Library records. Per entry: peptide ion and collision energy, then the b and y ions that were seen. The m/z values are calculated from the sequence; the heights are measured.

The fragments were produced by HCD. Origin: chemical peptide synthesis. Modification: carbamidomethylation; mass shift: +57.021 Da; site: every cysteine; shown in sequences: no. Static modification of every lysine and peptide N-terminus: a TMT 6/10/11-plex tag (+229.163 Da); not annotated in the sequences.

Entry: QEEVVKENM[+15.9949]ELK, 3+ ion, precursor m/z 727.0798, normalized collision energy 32
358.229	67	b1
376.276	67	y1
487.271	33	b2
489.360	67	y2
586.358	67	b6 2+
616.314	33	b3
618.402	33	y3
650.879	100	b7 2+
707.901	67	b8 2+
715.382	33	b4
814.451	67	b5
845.940	33	b10 2+
879.481	100	y5
911.505	67	y11 2+

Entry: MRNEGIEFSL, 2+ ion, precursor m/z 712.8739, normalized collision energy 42
132.102	25	y1
219.134	42	y2
361.211	10	b1
366.202	3	y3
409.213	56	b5 2+
465.755	27	b6 2+
517.312	8	b2
530.276	100	b7 2+
603.811	11	b8 2+
631.355	3	b3
647.327	5	b9 2+
760.397	9	b4
817.419	21	b5
930.503	10	b6
1059.545	22	b7
1064.537	1	y9
1206.614	1	b8

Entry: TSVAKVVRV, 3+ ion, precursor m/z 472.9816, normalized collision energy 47
118.086	3	y1
274.187	17	y2
331.218	19	b1
373.256	15	y3
418.250	37	b2
450.813	6	y6 2+
472.324	7	y4
473.310	100	b5 2+
517.318	34	b3
522.845	20	b6 2+
543.863	3	y8 2+
572.379	10	b7 2+
588.355	21	b4
900.619	3	y6

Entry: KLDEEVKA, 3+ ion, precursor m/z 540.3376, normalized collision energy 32
294.218	14	b1 2+
350.760	9	b2 2+
408.273	100	b3 2+
447.313	14	y2
472.794	17	b4 2+
537.316	31	b5 2+
546.381	15	y3
586.850	13	b6 2+
675.424	9	y4
804.466	28	y5
815.539	2	b3
919.493	5	y6
1032.578	4	y7
1073.624	3	b5
1172.693	2	b6

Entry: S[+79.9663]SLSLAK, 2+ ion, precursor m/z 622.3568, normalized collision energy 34
376.276	100	y1
397.169	33	b1
447.313	47	y2
484.201	4	b2
560.397	28	y3
597.285	12	b3
647.429	48	y4
760.513	14	y5
847.545	37	y6

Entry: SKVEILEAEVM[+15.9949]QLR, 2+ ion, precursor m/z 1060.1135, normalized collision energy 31
175.119	100	y1
288.203	11	y2
317.202	18	b1
416.262	24	y3
563.297	12	y4
629.395	15	b7 2+
662.365	48	y5
664.913	9	b8 2+
674.460	64	b2
729.434	59	b9 2+
773.529	65	b3
778.969	51	b10 2+
791.408	6	y6
852.486	14	b11 2+
862.445	44	y7
902.016	14	y13 2+
902.571	93	b4
916.516	30	b12 2+
973.058	22	b13 2+
991.488	23	y8
1015.655	61	b5
1104.572	26	y9
1128.739	49	b6
1217.656	23	y10
1257.782	88	b7
1328.819	29	b8
1346.698	25	y11
1445.767	12	y12
1457.862	63	b9
1556.930	24	b10
1945.108	8	b13

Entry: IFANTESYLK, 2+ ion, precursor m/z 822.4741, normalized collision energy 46
343.254	100	b1
376.276	41	y1
489.360	21	y2
490.323	59	b2
561.360	26	b3
652.423	7	y3
675.403	25	b4
739.455	8	y4
776.450	10	b5
868.498	2	y5
905.493	11	b6
969.545	2	y6
992.525	6	b7

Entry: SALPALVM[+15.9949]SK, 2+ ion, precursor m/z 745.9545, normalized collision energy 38
317.202	27	b1
376.276	21	y1
388.239	95	b2
463.308	22	y2
495.796	2	y7 2+
501.323	100	b3
598.376	4	b4
610.343	6	y3
669.413	19	b5
709.412	5	y4
782.497	19	b6
822.496	2	y5
881.566	11	b7
990.586	8	y7